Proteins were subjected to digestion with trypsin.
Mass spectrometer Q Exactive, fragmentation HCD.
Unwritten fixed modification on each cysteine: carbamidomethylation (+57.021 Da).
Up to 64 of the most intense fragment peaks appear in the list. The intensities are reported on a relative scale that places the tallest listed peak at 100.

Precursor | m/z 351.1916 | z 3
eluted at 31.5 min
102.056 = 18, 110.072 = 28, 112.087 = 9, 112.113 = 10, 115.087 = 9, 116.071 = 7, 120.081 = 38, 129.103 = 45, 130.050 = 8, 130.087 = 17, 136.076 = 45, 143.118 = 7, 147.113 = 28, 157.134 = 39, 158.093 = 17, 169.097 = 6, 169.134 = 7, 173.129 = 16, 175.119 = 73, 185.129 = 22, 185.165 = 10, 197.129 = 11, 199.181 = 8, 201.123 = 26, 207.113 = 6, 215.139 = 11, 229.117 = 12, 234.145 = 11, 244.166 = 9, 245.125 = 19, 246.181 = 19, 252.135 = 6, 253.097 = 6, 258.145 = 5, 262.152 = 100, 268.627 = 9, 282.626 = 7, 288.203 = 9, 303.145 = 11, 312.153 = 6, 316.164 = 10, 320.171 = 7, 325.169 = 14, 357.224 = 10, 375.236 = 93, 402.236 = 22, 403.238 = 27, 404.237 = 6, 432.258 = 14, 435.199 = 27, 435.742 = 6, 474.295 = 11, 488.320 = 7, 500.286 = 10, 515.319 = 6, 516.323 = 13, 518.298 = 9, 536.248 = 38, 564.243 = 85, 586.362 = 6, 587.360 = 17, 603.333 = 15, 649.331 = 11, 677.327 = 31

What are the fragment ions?
175.12 is y1 | 262.15 is y2 | 375.24 is y3 | 488.32 is y4 | 320.17 is b2 | 435.20 is b3 | 564.24 is b4 | 282.63 is b4(2+) | 677.33 is b5 | 158.09 is y1-NH3 | 245.13 is y2-NH3 | 357.22 is y3-H2O | 435.74 is y7-H2O(2+) | 303.15 is b2-NH3 | 536.25 is a4 | 649.33 is a5 | 173.13 is internal IS-CO | 201.12 is internal IS | 102.06 is E immonium | 112.09 is R-NH3 immonium | 136.08 is Y immonium

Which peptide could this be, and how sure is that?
{"YRDELISR": "99%"}

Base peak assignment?
It is y2 at m/z 262.152: the last 2 residues (SR), charge 1+.

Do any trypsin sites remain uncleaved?
1 missed: after R2.

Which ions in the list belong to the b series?
b2, b3, b4 and b5.